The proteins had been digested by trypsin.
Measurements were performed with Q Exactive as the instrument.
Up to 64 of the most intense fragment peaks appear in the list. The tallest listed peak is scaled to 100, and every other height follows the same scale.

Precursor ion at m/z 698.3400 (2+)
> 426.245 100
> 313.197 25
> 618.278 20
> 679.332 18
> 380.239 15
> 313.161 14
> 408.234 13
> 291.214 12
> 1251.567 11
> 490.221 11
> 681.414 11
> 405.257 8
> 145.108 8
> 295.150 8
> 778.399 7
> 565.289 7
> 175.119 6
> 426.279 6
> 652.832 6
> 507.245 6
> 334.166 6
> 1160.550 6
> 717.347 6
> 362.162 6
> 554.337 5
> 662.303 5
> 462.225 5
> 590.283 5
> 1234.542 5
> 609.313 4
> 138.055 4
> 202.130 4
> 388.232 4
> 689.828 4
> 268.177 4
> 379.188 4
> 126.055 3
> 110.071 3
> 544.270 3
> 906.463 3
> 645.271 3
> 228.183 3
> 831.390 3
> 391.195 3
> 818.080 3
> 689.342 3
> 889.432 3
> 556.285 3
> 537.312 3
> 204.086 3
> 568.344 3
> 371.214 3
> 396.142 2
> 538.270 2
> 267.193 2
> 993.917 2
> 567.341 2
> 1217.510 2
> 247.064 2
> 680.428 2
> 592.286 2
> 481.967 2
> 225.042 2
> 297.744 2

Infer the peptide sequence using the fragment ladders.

Since the precursor at m/z 698.3400 has charge 2+, its neutral mass is 1394.665 Da.

y series read C-terminus first; origin at water plus a proton (19.018):
y1 291.214: +272.196 = K(+144.10)
y2 405.257: +114.043 = N
y3 565.289: +160.032 = C(+57.02)
y4 679.332: +114.043 = N
y5 778.399: +99.067 = V
y6 906.463: +128.064 = Q
Beyond the last y ion, up to the whole peptide (MH+): 489.21 = a stretch of undetermined residues

b ions, from the N-terminus, starting at a proton (1.007):
b1 202.130: +201.123 = G with the terminal +144.10
b2 362.162: +160.032 = C(+57.02)
b3 490.221: +128.059 = Q
b4 618.278: +128.057 = Q
b5 717.347: +99.069 = V
b6 831.390: +114.043 = N
Step from the last b ion to MH+ less water: 546.27 = a stretch of undetermined residues

[+144.1021]-GC[+57.0215]QQVNC[+57.0215]NK[+144.1021] matches; calculated mass 1394.664 Da.

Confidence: 0.99
Peaks accounted for:
- b4, 618.278
- y4, 679.332
- y1, 291.214
- b3, 490.221
- y2, 405.257
- cleaved tag, 145.108
- y5, 778.399
- y3, 565.289
- a2, 334.166
- b5, 717.347
- b2, 362.162
- y4-NH3, 662.303
- a3, 462.225
- a4, 590.283
- b1, 202.130
- y2-NH3, 388.232
- precursor-NH3(2+), 689.828
- y6, 906.463
- b6, 831.390
- y6-NH3, 889.432